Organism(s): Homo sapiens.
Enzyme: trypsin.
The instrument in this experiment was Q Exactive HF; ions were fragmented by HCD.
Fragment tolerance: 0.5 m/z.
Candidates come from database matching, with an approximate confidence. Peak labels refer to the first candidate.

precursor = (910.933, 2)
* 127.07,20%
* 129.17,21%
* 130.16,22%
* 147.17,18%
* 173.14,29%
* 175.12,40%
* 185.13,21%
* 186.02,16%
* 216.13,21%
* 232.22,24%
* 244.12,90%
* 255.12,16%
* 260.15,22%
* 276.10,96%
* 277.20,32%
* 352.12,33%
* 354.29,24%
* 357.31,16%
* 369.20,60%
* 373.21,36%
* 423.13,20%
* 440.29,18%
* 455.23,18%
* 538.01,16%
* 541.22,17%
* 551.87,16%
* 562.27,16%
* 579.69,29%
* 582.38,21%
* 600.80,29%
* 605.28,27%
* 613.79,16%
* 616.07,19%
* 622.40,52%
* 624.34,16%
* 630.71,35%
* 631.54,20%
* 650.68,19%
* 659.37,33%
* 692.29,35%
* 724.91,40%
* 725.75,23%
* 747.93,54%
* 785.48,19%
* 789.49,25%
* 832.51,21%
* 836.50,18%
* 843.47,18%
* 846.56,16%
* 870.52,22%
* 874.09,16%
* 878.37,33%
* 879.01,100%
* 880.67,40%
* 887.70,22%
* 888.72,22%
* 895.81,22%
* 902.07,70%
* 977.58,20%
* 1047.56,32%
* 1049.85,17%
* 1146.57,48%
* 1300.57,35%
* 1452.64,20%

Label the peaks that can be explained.
175.12 [y1+], 216.13 [a2+], 244.12 [b2+], 255.12 [y2-NH3+], 369.20 [y3+], 373.21 [b3+], 582.38 [y10++], 605.28 [y5-NH3+], 622.40 [y5+], 630.71 [y11++], 659.37 [y12++], 724.91 [y13++], 789.49 [y14++], 902.07 [precursor-H2O++], 1146.57 [y10-NH3+], 1452.64 [b13+]

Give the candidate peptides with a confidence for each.
  GWEMGPPGNWSPRPPR (confidence 99%)

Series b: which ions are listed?
b2, b3 and b13.

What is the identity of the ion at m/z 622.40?
m/z 622.40: y5+, the last 5 residues (PRPPR), charge 1+.

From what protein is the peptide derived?
Sequestosome-1 (SQSTM1, Q13501), residues 197 to 212.